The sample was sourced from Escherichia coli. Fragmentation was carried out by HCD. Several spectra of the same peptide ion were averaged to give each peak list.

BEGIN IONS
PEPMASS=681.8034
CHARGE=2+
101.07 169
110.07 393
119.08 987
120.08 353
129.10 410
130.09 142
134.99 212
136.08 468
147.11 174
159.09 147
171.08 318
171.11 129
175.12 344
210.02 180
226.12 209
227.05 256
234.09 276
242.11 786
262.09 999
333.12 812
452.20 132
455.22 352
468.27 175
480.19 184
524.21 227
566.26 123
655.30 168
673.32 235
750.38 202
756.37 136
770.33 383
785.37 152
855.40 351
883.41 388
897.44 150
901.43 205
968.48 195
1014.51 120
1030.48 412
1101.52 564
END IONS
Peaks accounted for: 455.22 = y4; 655.30 = y6 +AE; 770.33 = y7 +D; 883.41 = y8 +I; 1030.48 = y9 +F; 1101.52 = y10 +A; 262.09 = b2 +TC(+57.02); 333.12 = b3 +A; 480.19 = b4 +F; 566.26 = y5-H2O; 234.09 = a2; 452.20 = a4; 110.07 = imm(H); 120.08 = imm(F)
Best match: TC(+57.02)AFIDAEHALD
Estimated confidence: almost certain, 99%
Mods: carbamidomethylation on C2
Molecular formula: C58H87N15O21S
Calculated monoisotopic mass: 1361.5922 Da
Share of listed intensity explained: 44%
Cleavages seen: 6 of 11
Source protein: Protein RecA (recA, P0A7G6)
Location: 90-101
Species: Escherichia coli